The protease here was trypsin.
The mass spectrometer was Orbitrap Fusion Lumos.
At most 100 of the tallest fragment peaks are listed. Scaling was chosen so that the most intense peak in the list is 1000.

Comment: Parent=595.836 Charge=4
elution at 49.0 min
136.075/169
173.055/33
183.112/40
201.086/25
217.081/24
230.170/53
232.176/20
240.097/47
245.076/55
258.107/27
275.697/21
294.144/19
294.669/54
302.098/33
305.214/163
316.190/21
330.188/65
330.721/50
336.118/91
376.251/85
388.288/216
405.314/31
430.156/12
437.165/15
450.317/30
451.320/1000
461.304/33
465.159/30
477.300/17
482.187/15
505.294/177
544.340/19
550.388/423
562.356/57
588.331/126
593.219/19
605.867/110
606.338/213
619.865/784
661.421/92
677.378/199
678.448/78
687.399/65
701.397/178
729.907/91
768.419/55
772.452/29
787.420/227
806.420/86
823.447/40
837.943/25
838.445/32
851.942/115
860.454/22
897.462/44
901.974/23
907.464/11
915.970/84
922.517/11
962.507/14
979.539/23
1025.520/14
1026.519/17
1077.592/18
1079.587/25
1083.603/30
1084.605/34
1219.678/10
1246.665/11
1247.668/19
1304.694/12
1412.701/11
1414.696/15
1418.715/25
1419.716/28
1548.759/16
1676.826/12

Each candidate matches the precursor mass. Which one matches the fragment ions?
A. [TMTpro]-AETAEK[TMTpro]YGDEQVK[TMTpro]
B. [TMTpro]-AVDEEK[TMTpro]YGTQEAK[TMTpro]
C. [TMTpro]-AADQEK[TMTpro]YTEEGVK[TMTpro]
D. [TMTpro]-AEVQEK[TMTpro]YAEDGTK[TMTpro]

Answer: A ([TMTpro]-AETAEK[TMTpro]YGDEQVK[TMTpro]).

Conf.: very high
Fragment annotation:
- y1+, 451.320
- b6++, 619.865
- y2+, 550.388
- b9++, 787.420
- b3+, 606.338
- b4+, 677.378
- b7++, 701.397
- b2+, 505.294
- Imm-Y, 136.075
- cleaved tag, 305.214
- b3-H2O+, 588.331
- b10++, 851.942
- y3-NH3+, 661.421
- b8++, 729.907
- internal YGD, 336.118
- b5+, 806.420
- b1+, 376.251
- b11++, 915.970
- y3+, 678.448
- internal K[TMTpro]YGD, 768.419
- internal DE, 245.076
- internal EQ-H2O, 240.097
- internal GD, 173.055
- internal GDE, 302.098
- internal YGDE, 465.159
- internal EQ, 258.107
- internal AE, 201.086
- internal DE-CO, 217.081
- y6+, 979.539
- y2++, 275.697
- a2+, 477.300
- y6-NH3+, 962.507
- internal GDEQ, 430.156
- y5+, 922.517
- b11-NH3++, 907.464